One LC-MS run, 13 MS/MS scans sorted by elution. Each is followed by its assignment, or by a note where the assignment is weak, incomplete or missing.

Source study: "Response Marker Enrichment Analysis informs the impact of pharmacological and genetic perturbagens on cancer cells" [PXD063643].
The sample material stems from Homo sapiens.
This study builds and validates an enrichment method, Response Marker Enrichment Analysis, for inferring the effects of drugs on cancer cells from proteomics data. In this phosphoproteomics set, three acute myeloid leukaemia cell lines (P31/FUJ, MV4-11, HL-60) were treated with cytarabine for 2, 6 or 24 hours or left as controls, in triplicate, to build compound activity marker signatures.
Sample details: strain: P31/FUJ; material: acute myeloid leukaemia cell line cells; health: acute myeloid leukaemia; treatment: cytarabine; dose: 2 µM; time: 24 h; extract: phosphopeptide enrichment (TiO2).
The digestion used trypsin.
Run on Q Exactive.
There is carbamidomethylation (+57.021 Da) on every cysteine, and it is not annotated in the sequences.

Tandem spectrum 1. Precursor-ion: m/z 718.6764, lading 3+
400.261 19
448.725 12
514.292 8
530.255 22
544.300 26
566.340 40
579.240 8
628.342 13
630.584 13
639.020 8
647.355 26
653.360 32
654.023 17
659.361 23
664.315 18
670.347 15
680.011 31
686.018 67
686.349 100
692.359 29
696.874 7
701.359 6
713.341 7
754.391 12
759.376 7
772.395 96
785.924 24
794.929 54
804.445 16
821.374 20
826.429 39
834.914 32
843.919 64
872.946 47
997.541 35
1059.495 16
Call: SGPKPFSAPKPQTS(ph)PS(ph)PKR
Confidence: 75%
Other candidates: SGPKPFSAPKPQT(ph)SPS(ph)PKR, probability 15%
Measured neutral mass: 2153.007 Da
Assigned peaks (top candidate):
mz,ion
400.261,y3
530.255,y9-H3PO4++
566.340,y5-H3PO4
579.240,y9++
628.342,internal PKPFSA
664.315,y5
686.018,p-H3PO4+++
686.349,p-H3PO4+++ isotope
701.359,b7
754.391,b8-H2O
772.395,b8
843.919,y15-H3PO4++
997.541,b10
1059.495,y9-H3PO4

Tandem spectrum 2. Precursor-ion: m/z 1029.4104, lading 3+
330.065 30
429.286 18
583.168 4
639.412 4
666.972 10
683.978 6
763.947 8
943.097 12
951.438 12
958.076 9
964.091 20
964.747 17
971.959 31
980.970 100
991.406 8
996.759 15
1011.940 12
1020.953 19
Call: GRLDSSEMDHSENEDYTM(ox)S(ph)S(ph)PLPGKK
Confidence: 10%
Other candidates: GRLDSSEMDHS(ph)ENEDYTM(ox)SS(ph)PLPGKK, probability 10%; GRLDSSEMDHSENEDY(ph)TM(ox)SS(ph)PLPGKK, probability 5%; GRLDSSEMDHSENEDYT(ph)M(ox)SS(ph)PLPGKK, probability 5%
Measured neutral mass: 3085.209 Da
Assigned peaks (top candidate):
mz,ion
429.286,y4
639.412,y6
991.406,b9
996.759,p-H3PO4+++

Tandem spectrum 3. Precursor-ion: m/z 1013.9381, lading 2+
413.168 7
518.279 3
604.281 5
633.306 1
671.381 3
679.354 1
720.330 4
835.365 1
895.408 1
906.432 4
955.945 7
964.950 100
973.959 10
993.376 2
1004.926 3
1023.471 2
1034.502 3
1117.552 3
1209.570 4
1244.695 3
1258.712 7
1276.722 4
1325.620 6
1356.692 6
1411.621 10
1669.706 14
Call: S(ph)QRYSGAYGASVSDEELK
Confidence: 50%
Other candidates: SQRYS(ph)GAYGASVSDEELK, probability 40%
Measured neutral mass: 2025.862 Da
Assigned peaks (top candidate):
mz,ion
518.279,y4
604.281,b5-H3PO4
633.306,y5
720.330,y6
835.365,b16-H3PO4++
895.408,b8-H3PO4
906.432,y8
964.950,p-H3PO4++
993.376,b8
1004.926,p-H2O++
1023.471,b10-H3PO4
1034.502,y10
1209.570,b12-H3PO4
1325.620,y13
1411.621,b14-H3PO4
1669.706,b16-H3PO4

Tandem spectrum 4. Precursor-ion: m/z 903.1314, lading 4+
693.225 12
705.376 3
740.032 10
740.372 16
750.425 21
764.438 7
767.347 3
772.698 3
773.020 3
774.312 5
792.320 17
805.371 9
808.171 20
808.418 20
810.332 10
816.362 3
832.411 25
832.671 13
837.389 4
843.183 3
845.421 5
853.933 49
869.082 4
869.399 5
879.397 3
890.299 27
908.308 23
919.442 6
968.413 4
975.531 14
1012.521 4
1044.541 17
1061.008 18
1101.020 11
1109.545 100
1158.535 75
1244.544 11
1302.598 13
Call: HS(ph)SVSDSQPCEPPSVGTEYSQGAS(ph)PQPQHQLK
Confidence: 30%
Other candidates: HSS(ph)VSDSQPCEPPSVGTEYSQGAS(ph)PQPQHQLK, probability 25%; HSSVS(ph)DSQPCEPPSVGTEYSQGAS(ph)PQPQHQLK, probability 20%
Measured neutral mass: 3608.496 Da
Assigned peaks (top candidate):
mz,ion
693.225,b6
750.425,y6
772.698,y21+++
810.332,b8-H3PO4
816.362,y14-NH3++
890.299,b8-H2O
908.308,b8
919.442,y17-H3PO4++
975.531,y8
1044.541,y9-H3PO4
1061.008,y20-H3PO4++
1101.020,y20-H2O++
1109.545,y21-H3PO4++
1158.535,y21++
1302.598,y24-H3PO4++

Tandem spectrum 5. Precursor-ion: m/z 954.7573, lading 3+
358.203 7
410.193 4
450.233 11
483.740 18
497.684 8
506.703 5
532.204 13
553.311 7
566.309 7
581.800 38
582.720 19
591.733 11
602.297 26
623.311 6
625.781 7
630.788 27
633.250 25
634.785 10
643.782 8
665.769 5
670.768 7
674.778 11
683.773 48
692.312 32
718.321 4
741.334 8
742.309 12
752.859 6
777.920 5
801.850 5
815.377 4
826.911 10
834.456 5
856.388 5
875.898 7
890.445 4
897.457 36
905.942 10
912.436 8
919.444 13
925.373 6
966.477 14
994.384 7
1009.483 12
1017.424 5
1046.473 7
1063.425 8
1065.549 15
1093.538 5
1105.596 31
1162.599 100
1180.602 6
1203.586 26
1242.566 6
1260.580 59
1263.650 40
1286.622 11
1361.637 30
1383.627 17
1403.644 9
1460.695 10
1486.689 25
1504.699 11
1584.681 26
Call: RHS(ph)SETFSSTTTVTPVS(ph)PSFAHNPK
Confidence: 35%
Other candidates: RHSS(ph)ETFSSTTTVTPVS(ph)PSFAHNPK, probability 30%; RHSSET(ph)FSSTTTVTPVS(ph)PSFAHNPK, probability 15%; RHSSETFS(ph)STTTVTPVS(ph)PSFAHNPK, probability 5%
Measured neutral mass: 2861.250 Da
Assigned peaks (top candidate):
mz,ion
358.203,y3
483.740,y9-H3PO4++
497.684,b8-H2O++
506.703,b8++
566.309,y5
581.800,y11-H3PO4++
591.733,b10-H2O++
630.788,y11++
742.309,b13-H2O++
752.859,b14-H3PO4++
801.850,b14++
897.457,y8
925.373,b7
966.477,y9-H3PO4
994.384,b8-H2O
1065.549,y10-H3PO4
1162.599,y11-H3PO4
1242.566,y11-H2O
1260.580,y11
1263.650,y12-H3PO4
1361.637,y12
1403.644,b13-H3PO4
1460.695,y13
1504.699,b14-H3PO4
1584.681,b14-H2O

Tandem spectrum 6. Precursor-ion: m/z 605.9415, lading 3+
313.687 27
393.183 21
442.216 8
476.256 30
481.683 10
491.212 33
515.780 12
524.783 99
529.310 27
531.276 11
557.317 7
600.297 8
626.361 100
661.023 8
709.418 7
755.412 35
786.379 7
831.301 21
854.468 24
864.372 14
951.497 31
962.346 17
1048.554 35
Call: SHS(ph)VPENMVEPPLSGR
Confidence: 45%
Other candidates: S(ph)HSVPENMVEPPLSGR, probability 45%
Measured neutral mass: 1814.803 Da
Assigned peaks (top candidate):
mz,ion
313.687,y6++
393.183,b4-H3PO4
481.683,b8++
529.310,y5
626.361,y6
755.412,y7
831.301,b7
854.468,y8
864.372,b8-H3PO4
962.346,b8

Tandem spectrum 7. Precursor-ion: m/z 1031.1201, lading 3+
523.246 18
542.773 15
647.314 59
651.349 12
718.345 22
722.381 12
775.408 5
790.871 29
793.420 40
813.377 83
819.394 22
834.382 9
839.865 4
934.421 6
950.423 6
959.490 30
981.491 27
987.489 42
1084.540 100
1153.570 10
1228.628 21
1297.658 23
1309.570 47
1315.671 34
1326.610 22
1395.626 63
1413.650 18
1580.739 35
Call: AAKPGPAEAPS(ph)PTASPSGDAS(ph)PPATAPYDPR
Confidence: 85%
Chemical formula: C127H197N35O51P2; Measured neutral mass: 3090.338 Da; Order not shown by the fragments: A1-E8, P10-A14, P16-S21, P23-A24, P27-R31
Assigned peaks:
mz,ion
542.773,y10++
647.314,y5
718.345,y6
722.381,b8
775.408,b9-H2O
790.871,y16-H3PO4++
793.420,b9
819.394,y7
834.382,y17-H3PO4++
839.865,y16++
959.490,b11-H3PO4
987.489,y9
1084.540,y10
1153.570,y11-H3PO4
1228.628,b14-H3PO4
1309.570,b14-NH3
1315.671,b15-H3PO4
1326.610,b14
1395.626,b15-H2O
1413.650,b15
1580.739,y16-H3PO4

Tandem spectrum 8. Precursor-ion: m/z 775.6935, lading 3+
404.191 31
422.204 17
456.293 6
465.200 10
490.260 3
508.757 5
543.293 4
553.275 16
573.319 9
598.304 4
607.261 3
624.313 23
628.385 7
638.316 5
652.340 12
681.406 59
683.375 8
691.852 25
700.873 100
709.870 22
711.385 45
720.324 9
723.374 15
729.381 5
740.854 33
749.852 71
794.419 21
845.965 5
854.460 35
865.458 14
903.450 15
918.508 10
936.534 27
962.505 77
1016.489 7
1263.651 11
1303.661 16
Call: SS(ph)PPAPPLPPGSGSPGT(ph)PQALPR
Confidence: 35%
Other candidates: SS(ph)PPAPPLPPGSGS(ph)PGTPQALPR, probability 30%; S(ph)SPPAPPLPPGSGSPGT(ph)PQALPR, probability 10%; S(ph)SPPAPPLPPGSGS(ph)PGTPQALPR, probability 5%
Measured neutral mass: 2324.059 Da
Assigned peaks (top candidate):
mz,ion
422.204,b5-H3PO4
456.293,y4
508.757,y9++
652.340,y14-H3PO4++
681.406,y6
700.873,y15-H3PO4++
729.381,b8-H3PO4
740.854,y15-H2O++
749.852,y15++
854.460,y18-H3PO4++
903.450,y18++
918.508,y9-H3PO4
1016.489,y9
1303.661,y14-H3PO4

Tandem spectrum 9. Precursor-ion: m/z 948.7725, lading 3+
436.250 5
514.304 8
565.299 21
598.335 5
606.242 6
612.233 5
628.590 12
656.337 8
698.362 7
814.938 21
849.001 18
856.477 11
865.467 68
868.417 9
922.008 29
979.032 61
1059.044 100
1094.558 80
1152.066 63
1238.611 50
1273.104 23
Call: TTS(ph)GDDACNLTSFRPATLTVTNFFK
Confidence: 45%
Other candidates: TT(ph)SGDDACNLTSFRPATLTVTNFFK, probability 30%; T(ph)TSGDDACNLTSFRPATLTVTNFFK, probability 15%
Measured neutral mass: 2843.296 Da
Assigned peaks (top candidate):
mz,ion
656.337,y5
814.938,y14++
865.467,y15++
922.008,y16++
979.032,y17++
1059.044,y18++
1094.558,y19++
1152.066,y20++

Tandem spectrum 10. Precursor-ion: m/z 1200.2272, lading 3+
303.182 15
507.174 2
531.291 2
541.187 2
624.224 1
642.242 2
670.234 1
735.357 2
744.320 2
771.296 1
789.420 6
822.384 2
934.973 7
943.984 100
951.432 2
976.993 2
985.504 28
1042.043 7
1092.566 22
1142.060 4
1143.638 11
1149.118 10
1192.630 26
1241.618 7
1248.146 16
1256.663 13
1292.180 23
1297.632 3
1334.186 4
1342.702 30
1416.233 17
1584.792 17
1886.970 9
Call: YFDDEFTAQSITIT(ph)PPDRYDSLGLLELDQR
Confidence: 99%
Chemical formula: C157H237N38O57P; Measured neutral mass: 3597.660 Da; Order not shown by the fragments: Y1-D4, F6-Q9, S10-T14, P15-D17, R18-D20, S21-E26, L27-D28, Q29-R30
Assigned peaks:
mz,ion
303.182,y2
507.174,internal FDDE
531.291,y4
541.187,b4
642.242,a5
670.234,b5
789.420,y13++
934.973,y16-H2O++
943.984,y16++
985.504,y17-H3PO4++
1042.043,y18-H3PO4++
1092.566,y19-H3PO4++
1143.638,y10
1149.118,y20-H3PO4++
1192.630,y21-H3PO4++
1241.618,y21++
1256.663,y22-H3PO4++
1292.180,y23-H3PO4++
1342.702,y24-H3PO4++
1416.233,y25-H3PO4++
1886.970,y16

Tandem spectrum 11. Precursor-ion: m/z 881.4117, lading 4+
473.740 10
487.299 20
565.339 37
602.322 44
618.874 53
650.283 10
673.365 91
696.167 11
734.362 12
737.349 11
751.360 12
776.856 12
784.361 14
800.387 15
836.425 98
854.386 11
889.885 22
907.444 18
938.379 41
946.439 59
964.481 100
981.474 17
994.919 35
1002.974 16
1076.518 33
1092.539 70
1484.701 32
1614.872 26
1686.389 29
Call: APDPEGLARPVS(ph)PDS(ph)PEIISELQQYADVAAAR
Confidence: 85%
Chemical formula: C146H234N40O57P2; Measured neutral mass: 3521.618 Da; Order not shown by the fragments: A1-A8, R9-E17, I19-L22, V28-R32
Assigned peaks:
mz,ion
473.740,y9-H2O++
487.299,y5
602.322,y6
673.365,y7
751.360,b8
836.425,y8
938.379,b17++
964.481,y9
994.919,b18++
1092.539,y10

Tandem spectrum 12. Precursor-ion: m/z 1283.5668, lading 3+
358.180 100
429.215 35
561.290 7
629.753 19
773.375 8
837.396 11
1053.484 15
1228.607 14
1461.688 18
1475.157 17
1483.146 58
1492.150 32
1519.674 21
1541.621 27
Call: (ac)-MIAAPEIPTDFNLLQESETHFS(ph)SDTDFEDIEGK
Confidence: 15%
Other candidates: (ac)-MIAAPEIPTDFNLLQES(ph)ETHFSSDTDFEDIEGK, probability 15%; (ac)-MIAAPEIPTDFNLLQESETHFSS(ph)DTDFEDIEGK, probability 10%; (ac)-MIAAPEIPTDFNLLQESET(ph)HFSSDTDFEDIEGK, probability 10%
Measured neutral mass: 3847.679 Da
Assigned peaks (top candidate):
mz,ion
358.180,b3
429.215,b4
561.290,y5
837.396,y7
1053.484,y9
1228.607,b11
1492.150,y26-H3PO4++

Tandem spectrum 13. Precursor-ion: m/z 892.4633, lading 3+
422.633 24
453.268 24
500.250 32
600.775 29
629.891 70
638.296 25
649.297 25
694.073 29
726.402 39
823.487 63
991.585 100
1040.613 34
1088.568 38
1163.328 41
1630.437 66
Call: AFLS(ph)PPTLLEGPLRLS(ph)PLLPGGGGR
Confidence: 55%
Other candidates: AFLS(ph)PPT(ph)LLEGPLRLSPLLPGGGGR, probability 5%
Measured neutral mass: 2674.368 Da
Assigned peaks (top candidate):
mz,ion
500.250,y6
726.402,y14-H2O++
823.487,y9
991.585,y20-H3PO4++
1088.568,b19++